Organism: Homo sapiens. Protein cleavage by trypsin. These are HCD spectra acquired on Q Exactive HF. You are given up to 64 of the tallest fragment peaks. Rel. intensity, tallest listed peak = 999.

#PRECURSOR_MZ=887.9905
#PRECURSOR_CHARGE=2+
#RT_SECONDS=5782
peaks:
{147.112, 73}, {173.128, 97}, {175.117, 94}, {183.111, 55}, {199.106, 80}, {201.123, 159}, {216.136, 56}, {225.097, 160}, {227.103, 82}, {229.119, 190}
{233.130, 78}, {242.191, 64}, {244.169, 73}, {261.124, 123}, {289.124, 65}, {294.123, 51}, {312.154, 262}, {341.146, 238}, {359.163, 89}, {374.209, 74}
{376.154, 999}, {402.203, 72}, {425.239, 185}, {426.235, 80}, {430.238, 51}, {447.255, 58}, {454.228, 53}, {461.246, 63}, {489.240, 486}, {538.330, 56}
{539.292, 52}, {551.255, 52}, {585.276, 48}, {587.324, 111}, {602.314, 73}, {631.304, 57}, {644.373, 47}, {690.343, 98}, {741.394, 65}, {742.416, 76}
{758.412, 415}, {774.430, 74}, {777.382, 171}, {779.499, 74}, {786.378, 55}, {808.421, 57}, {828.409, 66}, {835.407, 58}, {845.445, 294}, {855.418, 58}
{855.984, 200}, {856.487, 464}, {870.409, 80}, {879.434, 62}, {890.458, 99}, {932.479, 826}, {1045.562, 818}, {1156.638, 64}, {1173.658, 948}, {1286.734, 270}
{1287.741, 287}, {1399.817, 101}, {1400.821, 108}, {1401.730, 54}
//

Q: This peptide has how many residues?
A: Residues: 16.

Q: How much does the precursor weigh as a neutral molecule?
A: Taking the proton mass 1.00728 off the m/z and then multiplying by 2 gives 1773.966 Da.

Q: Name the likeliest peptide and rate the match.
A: DIM[Oxidation]LIKLSSPATLNSR
Est. probability: 99%

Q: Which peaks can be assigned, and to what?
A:
m/z 175.117: y1
m/z 758.412: y7
m/z 845.445: y8
m/z 932.479: y9
m/z 1045.562: y10
m/z 1173.658: y11
m/z 587.324: y11++
m/z 1286.734: y12
m/z 1399.817: y13
m/z 229.119: b2
m/z 376.154: b3
m/z 489.240: b4
m/z 602.314: b5
m/z 359.163: y3-NH3
m/z 741.394: y7-NH3
m/z 828.409: y8-NH3
m/z 1156.638: y11-NH3
m/z 312.154: b3-CH4SO
m/z 425.239: b4-CH4SO
m/z 779.499: b7-CH4SO
m/z 201.123: a2
m/z 855.984: p-CH4SO++
m/z 233.130: int IM[Oxidation]-CO
m/z 261.124: int IM[Oxidation]
m/z 374.209: int IM[Oxidation]L
m/z 1287.741: y12 iso1
m/z 1400.821: y13 iso1

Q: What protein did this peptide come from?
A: Trypsin (P00761, Sus scrofa), residues 92 to 107.

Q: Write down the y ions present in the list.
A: y1, y7, y8, y9, y10, y11, y12 and y13.

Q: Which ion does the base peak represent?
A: m/z 376.154 is b3: the first 3 residues (DIM), charge 1+.

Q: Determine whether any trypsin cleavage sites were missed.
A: 1 left uncut: after K6.